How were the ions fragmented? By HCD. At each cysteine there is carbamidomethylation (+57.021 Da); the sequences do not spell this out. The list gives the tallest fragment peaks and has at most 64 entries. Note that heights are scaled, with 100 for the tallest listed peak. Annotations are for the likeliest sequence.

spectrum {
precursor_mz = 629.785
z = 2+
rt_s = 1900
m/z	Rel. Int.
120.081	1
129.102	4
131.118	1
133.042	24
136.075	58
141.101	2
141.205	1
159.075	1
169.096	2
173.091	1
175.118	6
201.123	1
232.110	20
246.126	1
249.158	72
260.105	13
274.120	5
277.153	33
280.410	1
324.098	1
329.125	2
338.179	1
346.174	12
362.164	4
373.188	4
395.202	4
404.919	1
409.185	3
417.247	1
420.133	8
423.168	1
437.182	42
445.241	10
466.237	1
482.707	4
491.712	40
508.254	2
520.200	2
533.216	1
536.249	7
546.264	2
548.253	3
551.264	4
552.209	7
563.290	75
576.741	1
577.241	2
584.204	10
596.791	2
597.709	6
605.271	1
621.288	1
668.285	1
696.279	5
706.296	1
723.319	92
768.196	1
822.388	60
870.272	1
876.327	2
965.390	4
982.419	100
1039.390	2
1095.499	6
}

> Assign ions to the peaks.
y1: 175.118
y2: 338.179
y3: 395.202
y4: 466.237
y5: 563.290
y6: 723.319
y6^2: 362.164
y7: 822.388
y8: 982.419
y8^2: 491.712
y9: 1095.499
y9^2: 548.253
b2: 277.153
b3: 437.182
b4: 536.249
b5: 696.279
y5-NH3: 546.264
y6-NH3: 706.296
y8-NH3: 965.390
a2: 249.158
a3: 409.185
a4: 508.254
a5: 668.285
int. PA-CO: 141.101
int. PA: 169.096
int. CV-CO: 232.110
int. LC-CO: 246.126
int. CV: 260.105
int. LC: 274.120
int. CPA: 329.125
int. LCV: 373.188
int. CVC: 420.133
int. LCVC: 533.216
immonium C(cam): 133.042
immonium Y: 136.075

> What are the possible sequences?
- YLCVCPAGYR - very strong

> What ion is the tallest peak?
The m/z 982.419 peak is y8, meaning the last 8 residues (CVCPAGYR), charge 1+.

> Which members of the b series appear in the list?
b2, b3, b4 and b5.

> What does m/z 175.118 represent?
The peak at m/z 175.118 belongs to y1, i.e. the last residue (R), charge 1+.

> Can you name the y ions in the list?
y1, y2, y3, y4, y5, y6, y7, y8 and y9.